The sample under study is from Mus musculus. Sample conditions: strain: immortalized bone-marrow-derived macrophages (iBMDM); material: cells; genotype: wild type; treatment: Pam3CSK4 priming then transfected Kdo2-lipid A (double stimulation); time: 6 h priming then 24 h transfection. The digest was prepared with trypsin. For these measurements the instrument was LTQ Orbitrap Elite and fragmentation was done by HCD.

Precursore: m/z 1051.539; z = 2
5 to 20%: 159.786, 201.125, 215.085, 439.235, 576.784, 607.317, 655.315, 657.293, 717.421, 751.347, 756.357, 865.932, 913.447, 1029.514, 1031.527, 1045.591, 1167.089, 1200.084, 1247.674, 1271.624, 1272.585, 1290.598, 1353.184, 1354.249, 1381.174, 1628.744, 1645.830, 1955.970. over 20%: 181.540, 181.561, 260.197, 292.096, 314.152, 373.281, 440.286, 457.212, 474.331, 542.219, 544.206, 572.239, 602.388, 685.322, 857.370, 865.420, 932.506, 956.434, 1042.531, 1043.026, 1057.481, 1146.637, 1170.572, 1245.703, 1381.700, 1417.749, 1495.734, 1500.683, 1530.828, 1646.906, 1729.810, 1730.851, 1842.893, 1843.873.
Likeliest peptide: M(ox)LVD(-h2o)DIGDVTITNDGATILK
Confidence in the match: fair, 75%
Close rivals: M(ox)LVDD(-h2o)IGDVTITNDGATILK (speculative, 15%)
Protein match: T-complex protein 1 subunit alpha (Tcp1, P11983) | Residues: 44-63 | Measured neutral mass: 2101.063 Da
Peak identities for the leading candidate: int. VT = 201.125, y2 = 260.197, y3 = 373.281, b4 = 457.212, y4 = 474.331, b5 = 572.239, y6 = 602.388, b6 = 685.322, y7 = 717.421, b8 = 857.370, y9 = 932.506, b9 = 956.434, p-H2O 2+ = 1042.531, p-NH3 2+ = 1043.026, y10 = 1045.591, b10 = 1057.481, y11 = 1146.637, b11 = 1170.572, y12 = 1245.703, b12 = 1271.624, y14 = 1417.749, b14 = 1500.683, y15 = 1530.828, b16 = 1628.744, b17 = 1729.810, b18 = 1842.893, b19 = 1955.970